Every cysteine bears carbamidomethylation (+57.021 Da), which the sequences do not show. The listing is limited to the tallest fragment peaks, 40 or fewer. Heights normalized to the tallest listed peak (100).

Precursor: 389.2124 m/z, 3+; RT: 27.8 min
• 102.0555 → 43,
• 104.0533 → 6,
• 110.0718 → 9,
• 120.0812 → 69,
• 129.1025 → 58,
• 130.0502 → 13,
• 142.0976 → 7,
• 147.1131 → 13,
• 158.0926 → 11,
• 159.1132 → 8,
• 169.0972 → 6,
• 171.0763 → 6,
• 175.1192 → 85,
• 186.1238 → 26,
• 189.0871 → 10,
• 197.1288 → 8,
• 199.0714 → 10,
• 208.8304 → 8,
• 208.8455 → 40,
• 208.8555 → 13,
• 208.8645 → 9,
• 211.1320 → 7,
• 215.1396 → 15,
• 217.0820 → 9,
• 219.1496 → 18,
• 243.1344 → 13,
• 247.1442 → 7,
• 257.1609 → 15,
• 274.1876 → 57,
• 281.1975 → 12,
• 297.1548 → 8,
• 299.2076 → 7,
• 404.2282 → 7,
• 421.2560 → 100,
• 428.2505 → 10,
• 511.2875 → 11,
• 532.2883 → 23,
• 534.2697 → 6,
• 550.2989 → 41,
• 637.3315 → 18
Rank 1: GKIETSEFVR
Confidence in the match: 0.99
PTMs: none
Chemical formula: C51H84N14O17
Intensity explained: 76%
Backbone bonds with an ion: 8 of 9
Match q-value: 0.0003
Measured neutral mass: 1164.615 Da
Stretches of unproven order: G1-K2
Peak assignments: 175.1192 = y1, 274.1876 = y2, 421.2560 = y3, 211.1320 = y3^2, 550.2989 = y4, 637.3315 = y5, 186.1238 = b2, 299.2076 = b3, 428.2505 = b4, 158.0926 = y1-17, 257.1609 = y2-17, 404.2282 = y3-17, 532.2883 = y4-18, 169.0972 = b2-17, 281.1975 = b3-18, 511.2875 = b5-18, 171.0763 = int TS-18, 189.0871 = int TS, 199.0714 = int SE-18, 215.1396 = int IE-28, 217.0820 = int SE, 219.1496 = int FV-28, 243.1344 = int IE, 247.1442 = int FV, 102.0555 = imm(E), 120.0812 = imm(F)

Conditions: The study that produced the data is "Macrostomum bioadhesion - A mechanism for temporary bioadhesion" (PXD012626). The sample was prepared from Macrostomum lignano. Conditions of this sample: strain: DV1; material: tail tissue; extract: deglycosylated. The sample was digested using trypsin. Run on Q Exactive, fragmented with HCD.